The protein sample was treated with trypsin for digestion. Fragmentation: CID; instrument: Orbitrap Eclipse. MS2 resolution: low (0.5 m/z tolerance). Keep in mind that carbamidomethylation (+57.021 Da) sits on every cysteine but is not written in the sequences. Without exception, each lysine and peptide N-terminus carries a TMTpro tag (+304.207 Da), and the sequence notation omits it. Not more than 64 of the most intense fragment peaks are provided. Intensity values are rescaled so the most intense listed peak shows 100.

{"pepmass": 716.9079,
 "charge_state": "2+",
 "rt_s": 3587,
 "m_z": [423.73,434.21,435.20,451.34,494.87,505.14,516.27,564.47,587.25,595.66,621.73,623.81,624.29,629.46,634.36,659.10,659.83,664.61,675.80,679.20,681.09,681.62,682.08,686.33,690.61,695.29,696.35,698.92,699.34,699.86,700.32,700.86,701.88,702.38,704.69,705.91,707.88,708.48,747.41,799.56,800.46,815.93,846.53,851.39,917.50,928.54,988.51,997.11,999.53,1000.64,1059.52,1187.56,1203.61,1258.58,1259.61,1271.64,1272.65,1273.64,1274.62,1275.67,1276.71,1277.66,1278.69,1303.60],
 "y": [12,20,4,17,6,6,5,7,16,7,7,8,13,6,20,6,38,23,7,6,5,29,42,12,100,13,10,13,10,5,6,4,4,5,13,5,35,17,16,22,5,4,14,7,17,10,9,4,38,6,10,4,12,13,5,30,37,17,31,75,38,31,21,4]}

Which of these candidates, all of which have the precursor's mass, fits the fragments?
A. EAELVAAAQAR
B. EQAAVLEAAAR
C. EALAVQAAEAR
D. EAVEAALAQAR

Result: A, EAELVAAAQAR.

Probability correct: 99%
Peak annotations: b1 = 434.21, b1 iso1 = 435.20, b2 = 505.14, y5 = 516.27, y6 = 587.25, b3 = 634.36, y7 = 686.33, parent-H2O++ = 707.88, b4 = 747.41, y8 = 799.56, y8 iso1 = 800.46, b5 = 846.53, b6 = 917.50, y9 = 928.54, b7 = 988.51, y10 = 999.53, y10 iso1 = 1000.64, b8 = 1059.52, b9 = 1187.56, b10 = 1258.58, b10 iso1 = 1259.61